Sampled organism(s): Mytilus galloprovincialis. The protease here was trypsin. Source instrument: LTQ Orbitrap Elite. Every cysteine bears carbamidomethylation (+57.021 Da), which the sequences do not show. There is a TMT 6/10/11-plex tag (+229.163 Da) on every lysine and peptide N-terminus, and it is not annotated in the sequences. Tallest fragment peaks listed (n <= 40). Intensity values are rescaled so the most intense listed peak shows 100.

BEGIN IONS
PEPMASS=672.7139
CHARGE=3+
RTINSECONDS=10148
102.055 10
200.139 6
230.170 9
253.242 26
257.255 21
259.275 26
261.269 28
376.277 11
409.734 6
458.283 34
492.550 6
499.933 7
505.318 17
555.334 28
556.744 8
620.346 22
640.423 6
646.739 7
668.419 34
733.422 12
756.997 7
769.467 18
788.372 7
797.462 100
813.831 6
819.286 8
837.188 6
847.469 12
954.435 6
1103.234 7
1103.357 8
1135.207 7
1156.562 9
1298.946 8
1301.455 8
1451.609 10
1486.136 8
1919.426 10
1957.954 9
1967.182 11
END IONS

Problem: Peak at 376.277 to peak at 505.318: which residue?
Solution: Observed 129.041, residue mass 129.043, matched to glutamate (E).

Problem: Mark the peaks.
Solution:
y1: 376.277
y2: 505.318
y3: 620.346
y5: 847.469
b2: 458.283
b3: 555.334
b4: 668.419
b5: 797.462
a4: 640.423
a5: 769.467
immonium E: 102.055
whole tag: 230.170

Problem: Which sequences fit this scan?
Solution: LDPLEISTANLDEK
ID confidence: secure

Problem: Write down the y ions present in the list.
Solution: y1, y2, y3 and y5.

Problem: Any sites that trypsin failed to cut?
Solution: No, none.

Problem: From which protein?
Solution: 2-oxoglutarate dehydrogenase, mitochondrial (MGAL_10B090584, A0A8B6CYF0), residues 127 to 140.

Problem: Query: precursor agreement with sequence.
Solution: Theory gives m/z 672.7137; the error is then +0.3 ppm.